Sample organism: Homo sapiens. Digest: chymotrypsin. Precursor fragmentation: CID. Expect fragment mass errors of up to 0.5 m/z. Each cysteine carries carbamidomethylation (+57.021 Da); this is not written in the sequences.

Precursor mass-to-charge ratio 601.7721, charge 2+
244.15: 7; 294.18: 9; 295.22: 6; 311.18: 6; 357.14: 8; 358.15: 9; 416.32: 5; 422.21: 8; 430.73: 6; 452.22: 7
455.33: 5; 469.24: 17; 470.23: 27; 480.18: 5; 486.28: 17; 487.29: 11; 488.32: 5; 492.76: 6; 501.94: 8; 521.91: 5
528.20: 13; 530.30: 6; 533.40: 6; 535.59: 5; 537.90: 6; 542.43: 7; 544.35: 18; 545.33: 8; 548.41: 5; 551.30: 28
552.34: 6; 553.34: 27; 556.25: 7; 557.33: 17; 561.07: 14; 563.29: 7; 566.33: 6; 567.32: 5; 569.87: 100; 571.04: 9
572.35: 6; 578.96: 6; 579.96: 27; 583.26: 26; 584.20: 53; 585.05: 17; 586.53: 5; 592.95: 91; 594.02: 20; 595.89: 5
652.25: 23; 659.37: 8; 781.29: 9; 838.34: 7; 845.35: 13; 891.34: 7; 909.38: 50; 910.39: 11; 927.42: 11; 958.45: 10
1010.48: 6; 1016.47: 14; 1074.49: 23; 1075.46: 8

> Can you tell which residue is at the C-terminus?
It is phenylalanine (F).

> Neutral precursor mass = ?
The expression (m/z − 1.00728) × 2 evaluates to 1201.530 Da.

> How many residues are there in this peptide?
11 residues.

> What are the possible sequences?
KM(+15.99)SSSDEGAKF
Confidence: high, 99%
Alternatives: nothing close

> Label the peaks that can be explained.
294.18 (y2); 422.21 (y4); 537.90 (y10++); 551.30 (y5); 552.34 (y5 M+1); 592.95 (p-H2O++); 652.25 (b6); 781.29 (b7); 838.34 (b8); 891.34 (b9-H2O); 909.38 (b9); 927.42 (y9); 1074.49 (y10); 1075.46 (y10 M+1)

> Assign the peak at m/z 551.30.
Assignment for m/z 551.30: y5, i.e. the last 5 residues (EGAKF), charge 1+.

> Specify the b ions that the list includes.
b6, b7, b8 and b9.